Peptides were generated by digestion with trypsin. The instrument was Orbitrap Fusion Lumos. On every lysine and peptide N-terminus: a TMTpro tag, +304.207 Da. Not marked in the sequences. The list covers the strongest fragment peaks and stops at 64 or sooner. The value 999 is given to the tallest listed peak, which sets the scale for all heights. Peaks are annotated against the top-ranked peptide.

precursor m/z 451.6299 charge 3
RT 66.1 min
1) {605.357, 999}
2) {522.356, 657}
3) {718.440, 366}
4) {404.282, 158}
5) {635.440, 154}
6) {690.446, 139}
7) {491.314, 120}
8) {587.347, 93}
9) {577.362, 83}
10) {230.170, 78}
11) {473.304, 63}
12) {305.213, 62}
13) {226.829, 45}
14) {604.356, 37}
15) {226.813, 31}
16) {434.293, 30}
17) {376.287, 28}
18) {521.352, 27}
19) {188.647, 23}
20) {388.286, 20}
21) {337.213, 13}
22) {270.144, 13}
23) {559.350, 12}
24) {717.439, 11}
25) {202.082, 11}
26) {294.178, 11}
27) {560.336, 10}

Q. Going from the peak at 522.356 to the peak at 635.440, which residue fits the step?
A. Observed 113.084, residue mass 113.084, matched to leucine or isoleucine (L/I).

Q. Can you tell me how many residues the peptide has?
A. Its length is 7 residues.

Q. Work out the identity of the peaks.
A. y2 +AK 522.356, y3 +L 635.440, b1 +V 404.282, b2 +S 491.314, b3 +N 605.357, b4 +I 718.440, y1-NH3 434.293, b2-H2O 473.304, b3-H2O 587.347, a1 376.287, a3 577.362, a4 690.446, internal SN 202.082, tag ion 305.213

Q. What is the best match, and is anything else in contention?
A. VSNILAK
Conf.: probable, 95%
Competing matches: none found